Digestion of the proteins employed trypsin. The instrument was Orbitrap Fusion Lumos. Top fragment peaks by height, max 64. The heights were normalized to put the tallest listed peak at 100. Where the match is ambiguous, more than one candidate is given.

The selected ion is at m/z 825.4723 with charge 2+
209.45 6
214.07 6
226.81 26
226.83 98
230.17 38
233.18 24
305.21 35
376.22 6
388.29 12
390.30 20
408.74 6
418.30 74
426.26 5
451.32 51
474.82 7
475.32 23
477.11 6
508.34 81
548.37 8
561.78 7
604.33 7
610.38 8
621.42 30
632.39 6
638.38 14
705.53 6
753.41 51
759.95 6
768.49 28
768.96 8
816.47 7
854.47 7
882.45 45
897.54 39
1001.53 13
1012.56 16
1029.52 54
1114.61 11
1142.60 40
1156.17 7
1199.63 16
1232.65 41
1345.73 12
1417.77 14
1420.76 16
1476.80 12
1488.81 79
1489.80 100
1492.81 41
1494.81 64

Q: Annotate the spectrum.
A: 451.32 y_1 +K(+304.21) | 508.34 y_2 +G | 621.42 y_3 +L | 768.49 y_4 +F | 897.54 y_5 +E | 1012.56 y_6 +D | 1232.65 y_8 +GY | 418.30 b_1 +(+304.21)-L | 475.32 b_2 +G | 638.38 b_3 +Y | 753.41 b_4 +D | 882.45 b_5 +E | 1029.52 b_6 +F | 1142.60 b_7 +L | 1199.63 b_8 +G | 390.30 a_1 | 610.38 a_3 | 1001.53 a_6 | 1114.61 a_7 | 816.47 prec-H2O++ | 305.21 intact tag

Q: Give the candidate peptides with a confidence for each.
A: (+304.21)-LGYDEFLGK(+304.21) [almost certain]